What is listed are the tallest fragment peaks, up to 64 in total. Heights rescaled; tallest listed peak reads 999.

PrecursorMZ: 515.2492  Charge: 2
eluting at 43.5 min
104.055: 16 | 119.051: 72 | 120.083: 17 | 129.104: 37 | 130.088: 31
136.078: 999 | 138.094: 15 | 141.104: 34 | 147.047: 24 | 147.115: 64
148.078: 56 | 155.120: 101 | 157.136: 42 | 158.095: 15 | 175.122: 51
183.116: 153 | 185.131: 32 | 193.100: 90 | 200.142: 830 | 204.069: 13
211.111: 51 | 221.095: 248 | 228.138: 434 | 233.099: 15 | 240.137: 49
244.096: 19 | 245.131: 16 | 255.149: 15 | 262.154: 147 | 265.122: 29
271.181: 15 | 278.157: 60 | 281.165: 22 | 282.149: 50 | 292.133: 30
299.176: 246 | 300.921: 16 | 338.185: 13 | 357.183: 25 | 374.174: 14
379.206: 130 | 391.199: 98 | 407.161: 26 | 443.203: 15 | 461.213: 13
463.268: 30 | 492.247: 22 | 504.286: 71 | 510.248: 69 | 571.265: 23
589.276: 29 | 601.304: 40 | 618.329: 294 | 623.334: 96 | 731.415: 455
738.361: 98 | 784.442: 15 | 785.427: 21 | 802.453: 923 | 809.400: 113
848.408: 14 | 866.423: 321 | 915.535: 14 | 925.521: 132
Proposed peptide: YGADLMTMK
Match confidence: near certain
Theoretical neutral mass: 1028.4671 Da | Precursor error: +16.3 ppm | Backbone bonds with an ion: 8 of 8 | Observed mass: 1028.484 Da | Residues whose order the peaks leave open: none
Fragment annotation: [(104.055, "immonium M"), (129.104, "y1-H2O"), (130.088, "y1-NH3"), (136.078, "immonium Y"), (147.115, "y1"), (193.100, "a2"), (221.095, "b2"), (244.096, "int GAD"), (278.157, "y2"), (292.133, "b3"), (357.183, "int GADL"), (379.206, "y3"), (407.161, "b4"), (461.213, "int DLMT"), (510.248, "y4"), (623.334, "y5"), (738.361, "y6"), (809.400, "y7"), (848.408, "y8-H2O"), (866.423, "y8")]
Likely co-fragmented peptide: NLALNIESR, charge 2, m/z 515.29; its peaks: y1 175.122, b2 228.138, y2 262.154, b3 299.176, y3 391.199, y4 504.286, y5 618.329, y6 731.415, y7 802.453, y8 915.535

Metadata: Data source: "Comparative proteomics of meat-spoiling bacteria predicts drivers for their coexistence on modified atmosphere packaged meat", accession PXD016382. Experimental condition: material: bacterial cells; medium: meat simulation medium; time: exponential growth phase. The peptides come from proteins digested with trypsin. These are HCD spectra acquired on Q Exactive HF-X.